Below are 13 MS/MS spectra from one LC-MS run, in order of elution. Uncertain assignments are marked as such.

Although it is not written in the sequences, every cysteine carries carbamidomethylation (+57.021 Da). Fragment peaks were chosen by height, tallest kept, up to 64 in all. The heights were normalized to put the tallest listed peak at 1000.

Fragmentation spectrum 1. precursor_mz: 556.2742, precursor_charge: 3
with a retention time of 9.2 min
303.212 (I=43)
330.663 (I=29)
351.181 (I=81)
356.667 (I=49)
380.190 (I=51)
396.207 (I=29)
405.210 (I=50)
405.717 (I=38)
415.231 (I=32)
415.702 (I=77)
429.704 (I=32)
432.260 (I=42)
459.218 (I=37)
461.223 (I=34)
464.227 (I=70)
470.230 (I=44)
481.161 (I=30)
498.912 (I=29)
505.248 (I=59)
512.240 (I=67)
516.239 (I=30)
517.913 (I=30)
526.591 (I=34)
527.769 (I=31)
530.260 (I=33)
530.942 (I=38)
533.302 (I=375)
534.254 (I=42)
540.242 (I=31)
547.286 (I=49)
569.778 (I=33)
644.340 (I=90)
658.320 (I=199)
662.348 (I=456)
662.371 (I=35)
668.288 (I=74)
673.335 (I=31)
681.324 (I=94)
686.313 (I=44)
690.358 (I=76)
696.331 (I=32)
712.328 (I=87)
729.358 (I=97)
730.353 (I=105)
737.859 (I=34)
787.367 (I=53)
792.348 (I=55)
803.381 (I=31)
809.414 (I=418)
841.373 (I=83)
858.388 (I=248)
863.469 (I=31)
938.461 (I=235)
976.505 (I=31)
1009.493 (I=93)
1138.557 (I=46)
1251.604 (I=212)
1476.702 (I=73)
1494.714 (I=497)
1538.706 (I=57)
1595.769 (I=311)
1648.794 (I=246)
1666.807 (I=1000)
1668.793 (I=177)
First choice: ATDKNQAEFETERK
Probability: 99%
Mods: none; Precursor error: +3.0 ppm; Neutral mass: 1665.801 Da; Stretches of unproven order: R13-K14
Annotated peaks: y2 at 303.212, b7-NH3 2+ at 356.667, y6-H2O 2+ at 396.207, y6 2+ at 405.210, y3-NH3 at 415.231, b8 2+ at 429.704, y3 at 432.260, internal TDKN at 459.218, y7-NH3 2+ at 461.223, y12 3+ at 498.912, y8 2+ at 505.248, b5-H2O at 512.240, internal ETER at 516.239, b5 at 530.260, y4 at 533.302, y5-H2O at 644.340, b6 at 658.320, y5 at 662.348, y11 2+ at 690.358, b7-NH3 at 712.328, b7 at 729.358, y6 at 809.414, b8-NH3 at 841.373, b8 at 858.388, y7 at 938.461, y8 at 1009.493, y10 at 1251.604, y12-H2O at 1476.702, y12 at 1494.714, y13 at 1595.769, precursor at 1666.807

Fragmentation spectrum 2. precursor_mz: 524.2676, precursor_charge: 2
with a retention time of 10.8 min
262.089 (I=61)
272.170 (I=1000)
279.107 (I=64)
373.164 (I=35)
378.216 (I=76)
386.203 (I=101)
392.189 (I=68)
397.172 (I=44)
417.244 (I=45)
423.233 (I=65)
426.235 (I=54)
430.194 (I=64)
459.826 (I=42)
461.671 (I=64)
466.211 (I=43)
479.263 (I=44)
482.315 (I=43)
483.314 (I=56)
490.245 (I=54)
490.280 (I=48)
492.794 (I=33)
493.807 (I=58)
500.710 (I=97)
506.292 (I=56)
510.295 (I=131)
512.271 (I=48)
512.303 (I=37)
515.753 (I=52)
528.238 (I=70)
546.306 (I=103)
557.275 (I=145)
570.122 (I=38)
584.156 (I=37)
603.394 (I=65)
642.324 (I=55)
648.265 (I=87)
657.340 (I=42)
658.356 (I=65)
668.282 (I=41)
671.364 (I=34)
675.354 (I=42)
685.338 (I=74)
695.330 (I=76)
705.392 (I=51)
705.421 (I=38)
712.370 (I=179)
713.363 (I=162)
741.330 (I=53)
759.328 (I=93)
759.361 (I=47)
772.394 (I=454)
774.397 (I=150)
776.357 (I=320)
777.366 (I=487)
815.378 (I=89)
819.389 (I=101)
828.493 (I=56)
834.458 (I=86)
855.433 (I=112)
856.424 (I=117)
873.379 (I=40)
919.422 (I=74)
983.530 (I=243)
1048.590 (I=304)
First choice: no reliable match
Neutral mass: 1046.521 Da

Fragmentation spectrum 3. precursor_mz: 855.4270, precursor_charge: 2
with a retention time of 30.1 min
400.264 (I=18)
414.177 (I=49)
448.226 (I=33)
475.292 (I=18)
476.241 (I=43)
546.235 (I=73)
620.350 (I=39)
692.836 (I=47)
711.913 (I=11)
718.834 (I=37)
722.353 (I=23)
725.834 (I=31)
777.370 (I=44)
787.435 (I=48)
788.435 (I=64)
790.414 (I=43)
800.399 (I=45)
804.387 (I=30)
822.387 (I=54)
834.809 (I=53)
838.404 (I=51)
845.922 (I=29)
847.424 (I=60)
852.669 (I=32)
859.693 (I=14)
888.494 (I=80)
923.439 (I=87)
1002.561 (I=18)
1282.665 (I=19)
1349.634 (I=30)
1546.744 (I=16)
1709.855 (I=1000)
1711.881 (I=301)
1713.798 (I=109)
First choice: MGDKNYITPTNNTIK
Probability: 90%
Mods: none; Precursor error: -3.5 ppm; Neutral mass: 1708.839 Da; Stretches of unproven order: M1-N5, Y6-I7, P9-N11, I14-K15
Annotated peaks: b4-H2O at 414.177, y4 at 475.292, b5 at 546.235, b13 2+ at 725.834, y7 at 787.435, b7-H2O at 804.387, b7 at 822.387, y8 at 888.494, b8 at 923.439, b12 at 1349.634, b14-NH3 at 1546.744, precursor at 1709.855

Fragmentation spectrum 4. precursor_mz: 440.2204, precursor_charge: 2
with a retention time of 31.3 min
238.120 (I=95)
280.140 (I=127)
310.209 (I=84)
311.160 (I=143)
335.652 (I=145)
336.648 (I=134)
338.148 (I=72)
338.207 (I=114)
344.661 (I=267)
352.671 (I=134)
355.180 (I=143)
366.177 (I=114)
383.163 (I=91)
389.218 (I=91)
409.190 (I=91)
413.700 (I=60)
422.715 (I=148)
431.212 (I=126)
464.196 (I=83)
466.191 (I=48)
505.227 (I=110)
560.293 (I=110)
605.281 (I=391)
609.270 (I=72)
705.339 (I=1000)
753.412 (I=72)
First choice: no peptide assigned
Neutral mass: 878.426 Da

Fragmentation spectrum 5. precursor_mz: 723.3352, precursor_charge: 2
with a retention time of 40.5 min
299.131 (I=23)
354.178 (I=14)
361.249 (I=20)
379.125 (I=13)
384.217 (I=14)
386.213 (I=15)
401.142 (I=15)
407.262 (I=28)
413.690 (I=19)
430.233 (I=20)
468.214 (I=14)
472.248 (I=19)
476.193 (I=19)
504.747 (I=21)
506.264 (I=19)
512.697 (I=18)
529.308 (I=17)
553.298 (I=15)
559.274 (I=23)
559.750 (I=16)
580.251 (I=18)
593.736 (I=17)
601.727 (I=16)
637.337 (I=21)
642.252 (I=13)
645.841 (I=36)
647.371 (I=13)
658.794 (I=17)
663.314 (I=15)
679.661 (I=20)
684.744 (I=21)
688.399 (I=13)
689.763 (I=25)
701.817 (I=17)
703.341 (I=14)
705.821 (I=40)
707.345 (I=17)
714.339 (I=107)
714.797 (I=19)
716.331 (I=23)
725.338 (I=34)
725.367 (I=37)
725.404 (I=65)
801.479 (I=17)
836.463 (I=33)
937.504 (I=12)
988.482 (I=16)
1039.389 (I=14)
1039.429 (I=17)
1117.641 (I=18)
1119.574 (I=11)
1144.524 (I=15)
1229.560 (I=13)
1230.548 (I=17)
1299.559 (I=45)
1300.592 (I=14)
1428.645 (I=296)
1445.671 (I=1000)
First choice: no reliable match
Neutral mass: 1444.656 Da

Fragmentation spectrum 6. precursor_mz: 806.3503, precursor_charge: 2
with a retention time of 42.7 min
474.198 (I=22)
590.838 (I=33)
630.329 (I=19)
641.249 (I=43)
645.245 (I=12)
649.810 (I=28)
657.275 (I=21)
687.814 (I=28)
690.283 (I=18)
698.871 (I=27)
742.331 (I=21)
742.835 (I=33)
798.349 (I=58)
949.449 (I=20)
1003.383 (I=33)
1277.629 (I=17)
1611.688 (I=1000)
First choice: EAICEAMSEEMRR
Probability: 55%
Neutral mass: 1610.686 Da
Annotated peaks: b4 at 474.198, y10-NH3 2+ at 641.249, b9-H2O at 1003.383, precursor at 1611.688

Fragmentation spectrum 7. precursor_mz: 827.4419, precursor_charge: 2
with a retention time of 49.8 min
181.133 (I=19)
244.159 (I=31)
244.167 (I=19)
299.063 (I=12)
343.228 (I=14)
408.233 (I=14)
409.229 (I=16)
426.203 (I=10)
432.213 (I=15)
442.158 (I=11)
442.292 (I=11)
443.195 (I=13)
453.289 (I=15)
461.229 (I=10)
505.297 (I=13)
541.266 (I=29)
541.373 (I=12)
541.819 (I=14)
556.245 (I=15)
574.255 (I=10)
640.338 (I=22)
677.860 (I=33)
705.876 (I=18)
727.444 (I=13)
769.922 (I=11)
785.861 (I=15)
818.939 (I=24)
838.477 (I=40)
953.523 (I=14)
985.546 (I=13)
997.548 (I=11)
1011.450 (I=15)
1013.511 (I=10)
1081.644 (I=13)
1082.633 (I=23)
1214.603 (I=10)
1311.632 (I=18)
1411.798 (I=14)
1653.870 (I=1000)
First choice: DALDSAPKEADVVVPK
Probability: 90%
Mods: none; Precursor error: +4.3 ppm; Neutral mass: 1652.869 Da; Stretches of unproven order: A2-L3, D4-A6, P7-E9, A10-D11, P15-K16
Annotated peaks: y2 at 244.167, y3 at 343.228, y5 at 541.373, y13 2+ at 677.860, y7 at 727.444, y15 2+ at 769.922, precursor-NH3 2+ at 818.939, y8-H2O at 838.477, y10 at 1081.644, b13 at 1311.632, precursor at 1653.870

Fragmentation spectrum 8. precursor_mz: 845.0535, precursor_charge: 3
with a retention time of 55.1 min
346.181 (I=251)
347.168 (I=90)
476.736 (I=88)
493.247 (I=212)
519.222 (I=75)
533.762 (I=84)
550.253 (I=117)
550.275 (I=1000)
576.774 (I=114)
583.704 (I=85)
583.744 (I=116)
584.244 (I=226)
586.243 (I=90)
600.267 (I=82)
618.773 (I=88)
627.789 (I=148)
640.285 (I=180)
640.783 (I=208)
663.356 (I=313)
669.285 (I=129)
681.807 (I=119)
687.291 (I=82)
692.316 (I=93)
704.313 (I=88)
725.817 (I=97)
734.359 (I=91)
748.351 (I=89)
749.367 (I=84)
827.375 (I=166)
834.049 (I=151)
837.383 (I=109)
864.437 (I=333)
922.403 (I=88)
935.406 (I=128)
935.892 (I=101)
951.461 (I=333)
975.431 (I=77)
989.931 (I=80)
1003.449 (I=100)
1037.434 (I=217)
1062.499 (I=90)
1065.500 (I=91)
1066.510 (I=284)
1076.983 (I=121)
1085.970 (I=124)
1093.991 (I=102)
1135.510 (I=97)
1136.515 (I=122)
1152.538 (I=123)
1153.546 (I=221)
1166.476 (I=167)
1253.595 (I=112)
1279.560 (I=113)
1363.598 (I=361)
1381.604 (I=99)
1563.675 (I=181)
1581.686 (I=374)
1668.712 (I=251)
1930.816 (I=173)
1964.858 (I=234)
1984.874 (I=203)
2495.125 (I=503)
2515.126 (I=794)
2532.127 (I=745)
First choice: not identified
Neutral mass: 2532.139 Da
Some peaks fit a peptide that may have been co-isolated: YVFHNSSSDELTSNSNSLGFGNR (3+), giving y3 at 346.181, y5 at 550.275, y6 at 663.356, y8 at 864.437, b8 at 922.403, y9 at 951.461, b9 at 1037.434, y10 at 1065.500, y11 at 1152.538, b10 at 1166.476, y12 at 1253.595, b11 at 1279.560, b14 at 1581.686, b15 at 1668.712

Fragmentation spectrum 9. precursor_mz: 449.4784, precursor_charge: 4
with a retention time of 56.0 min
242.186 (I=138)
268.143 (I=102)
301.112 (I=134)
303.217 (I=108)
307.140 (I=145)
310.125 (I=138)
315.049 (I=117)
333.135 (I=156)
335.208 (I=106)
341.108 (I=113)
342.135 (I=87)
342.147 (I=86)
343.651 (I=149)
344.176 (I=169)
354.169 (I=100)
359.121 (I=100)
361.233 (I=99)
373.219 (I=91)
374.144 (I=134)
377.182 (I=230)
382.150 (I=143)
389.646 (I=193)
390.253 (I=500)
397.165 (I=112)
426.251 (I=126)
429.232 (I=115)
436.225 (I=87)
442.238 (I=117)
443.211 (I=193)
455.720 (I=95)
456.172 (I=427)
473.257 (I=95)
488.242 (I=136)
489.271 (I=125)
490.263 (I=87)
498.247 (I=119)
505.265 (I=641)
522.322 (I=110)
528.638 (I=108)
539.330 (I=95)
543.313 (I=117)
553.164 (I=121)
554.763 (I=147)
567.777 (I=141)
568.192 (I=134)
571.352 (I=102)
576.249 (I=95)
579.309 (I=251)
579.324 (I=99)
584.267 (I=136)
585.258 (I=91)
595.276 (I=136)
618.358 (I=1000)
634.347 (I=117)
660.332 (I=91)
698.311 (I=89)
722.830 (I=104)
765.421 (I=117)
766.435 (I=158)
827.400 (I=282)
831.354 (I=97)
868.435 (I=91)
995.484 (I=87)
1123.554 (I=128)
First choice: GFELKPENDFLDSRK
Probability: 90%
Mods: none; Precursor error: -5.7 ppm; Neutral mass: 1793.884 Da; Stretches of unproven order: G1-P6, E7-D9, R14-K15
Annotated peaks: y2 at 303.217, internal END at 359.121, y3-NH3 at 373.219, y3 at 390.253, internal PEND at 456.172, y4-NH3 at 488.242, y4 at 505.265, y5 at 618.358, y6 at 765.421, y9 at 1123.554

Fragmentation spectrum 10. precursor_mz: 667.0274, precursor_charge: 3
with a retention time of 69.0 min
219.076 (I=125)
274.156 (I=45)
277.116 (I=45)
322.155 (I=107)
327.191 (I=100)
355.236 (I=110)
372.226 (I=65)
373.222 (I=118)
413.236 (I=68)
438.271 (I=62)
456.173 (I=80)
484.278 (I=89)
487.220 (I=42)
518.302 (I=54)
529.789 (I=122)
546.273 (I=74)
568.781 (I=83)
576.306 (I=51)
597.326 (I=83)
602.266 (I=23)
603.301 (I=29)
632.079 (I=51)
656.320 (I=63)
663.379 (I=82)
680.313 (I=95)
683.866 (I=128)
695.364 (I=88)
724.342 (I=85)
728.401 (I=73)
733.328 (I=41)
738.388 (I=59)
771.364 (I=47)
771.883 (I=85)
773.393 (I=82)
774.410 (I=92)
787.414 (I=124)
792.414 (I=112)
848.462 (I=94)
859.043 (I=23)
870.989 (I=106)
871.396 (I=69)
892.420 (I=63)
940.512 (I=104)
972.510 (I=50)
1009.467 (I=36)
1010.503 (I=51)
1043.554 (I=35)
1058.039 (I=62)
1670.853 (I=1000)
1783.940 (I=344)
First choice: unassigned
Neutral mass: 1998.060 Da

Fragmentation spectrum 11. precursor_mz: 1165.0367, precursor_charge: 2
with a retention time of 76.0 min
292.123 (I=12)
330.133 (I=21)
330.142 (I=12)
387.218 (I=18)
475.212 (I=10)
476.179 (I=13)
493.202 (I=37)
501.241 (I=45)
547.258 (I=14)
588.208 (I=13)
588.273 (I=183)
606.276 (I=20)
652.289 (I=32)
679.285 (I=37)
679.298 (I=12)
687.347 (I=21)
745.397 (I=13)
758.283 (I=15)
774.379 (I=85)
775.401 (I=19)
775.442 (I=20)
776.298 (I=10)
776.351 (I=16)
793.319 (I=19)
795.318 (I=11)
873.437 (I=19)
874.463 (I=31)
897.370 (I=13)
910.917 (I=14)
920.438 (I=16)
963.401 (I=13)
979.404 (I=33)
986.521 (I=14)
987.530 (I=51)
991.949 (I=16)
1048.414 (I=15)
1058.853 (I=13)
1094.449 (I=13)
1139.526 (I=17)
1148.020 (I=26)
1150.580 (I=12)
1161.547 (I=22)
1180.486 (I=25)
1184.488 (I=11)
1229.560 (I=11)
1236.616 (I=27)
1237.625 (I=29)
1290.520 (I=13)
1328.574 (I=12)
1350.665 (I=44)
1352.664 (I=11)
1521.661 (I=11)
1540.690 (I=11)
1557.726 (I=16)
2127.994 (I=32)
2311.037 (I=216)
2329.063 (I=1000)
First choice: SNQYWNWNSYLVSVSDNPR
Probability: 99%
Mods: none; Precursor error: +1.2 ppm; Neutral mass: 2328.059 Da; Stretches of unproven order: S1-N2, D16-R19
Annotated peaks: b3 at 330.142, b4-NH3 at 476.179, b4 at 493.202, y4 at 501.241, y5 at 588.273, b5 at 679.285, y6 at 687.347, y7 at 774.379, b6-NH3 at 776.298, b6 at 793.319, y8 at 873.437, b7 at 979.404, y9 at 986.521, y16-NH3 2+ at 991.949, b9 at 1180.486, y11 at 1236.616, y11 iso1 at 1237.625, y12 at 1350.665, y17 at 2127.994, precursor at 2329.063

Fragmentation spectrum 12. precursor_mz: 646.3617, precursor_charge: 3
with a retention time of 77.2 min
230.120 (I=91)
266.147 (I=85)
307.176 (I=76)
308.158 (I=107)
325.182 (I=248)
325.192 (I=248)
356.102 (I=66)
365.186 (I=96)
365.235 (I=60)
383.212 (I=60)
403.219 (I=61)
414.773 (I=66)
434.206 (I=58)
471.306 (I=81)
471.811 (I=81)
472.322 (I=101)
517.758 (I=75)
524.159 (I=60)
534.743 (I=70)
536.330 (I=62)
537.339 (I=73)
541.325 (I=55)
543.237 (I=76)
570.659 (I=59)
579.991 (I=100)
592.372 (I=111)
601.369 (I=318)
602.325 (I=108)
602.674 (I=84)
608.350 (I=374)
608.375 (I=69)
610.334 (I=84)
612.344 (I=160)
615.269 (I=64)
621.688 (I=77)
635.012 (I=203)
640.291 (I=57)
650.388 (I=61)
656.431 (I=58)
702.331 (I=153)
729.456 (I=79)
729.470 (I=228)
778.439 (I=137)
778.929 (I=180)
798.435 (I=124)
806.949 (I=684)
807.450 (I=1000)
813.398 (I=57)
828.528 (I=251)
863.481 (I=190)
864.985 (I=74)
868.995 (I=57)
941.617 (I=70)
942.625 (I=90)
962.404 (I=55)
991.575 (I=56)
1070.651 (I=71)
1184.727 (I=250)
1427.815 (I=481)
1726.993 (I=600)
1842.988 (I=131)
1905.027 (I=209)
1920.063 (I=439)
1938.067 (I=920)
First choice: NPLGQEDIEIVKEIIAR
Probability: 99%
Mods: none; Precursor error: +0.2 ppm; Neutral mass: 1936.063 Da; Stretches of unproven order: E6-D7, I14-R17
Annotated peaks: b3-H2O at 307.176, b3-NH3 at 308.158, b3 at 325.192, b4-NH3 at 365.186, y6 2+ at 365.235, y7 2+ at 414.773, y8 2+ at 471.306, y8 2+ iso1 at 471.811, y4 at 472.322, y10 2+ at 592.372, y5 at 601.369, y16 3+ at 608.350, internal PLGQED at 640.291, y6 at 729.456, y13 2+ at 778.439, y14-NH3 2+ at 798.435, y14 2+ at 806.949, y14 2+ iso1 at 807.450, y7 at 828.528, y15 2+ at 863.481, y8 at 941.617, y9 at 1070.651, y12 at 1427.815

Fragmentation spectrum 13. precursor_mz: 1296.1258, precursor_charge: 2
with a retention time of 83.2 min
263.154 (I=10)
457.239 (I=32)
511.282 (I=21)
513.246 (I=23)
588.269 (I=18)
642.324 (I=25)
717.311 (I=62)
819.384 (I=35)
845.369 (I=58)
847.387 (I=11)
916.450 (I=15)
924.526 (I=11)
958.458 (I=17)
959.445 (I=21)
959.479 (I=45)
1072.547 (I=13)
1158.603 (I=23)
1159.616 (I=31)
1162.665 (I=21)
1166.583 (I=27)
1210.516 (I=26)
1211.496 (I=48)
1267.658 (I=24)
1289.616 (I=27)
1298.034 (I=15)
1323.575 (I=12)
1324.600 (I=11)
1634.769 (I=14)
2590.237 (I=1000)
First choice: unknown
Neutral mass: 2590.237 Da

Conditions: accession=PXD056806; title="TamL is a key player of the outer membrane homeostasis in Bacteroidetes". Sample origin: Flavobacterium johnsoniae. Sample conditions: medium: CYE medium. Peptides were generated by digestion with trypsin. Acquisition instrument: timsTOF Pro.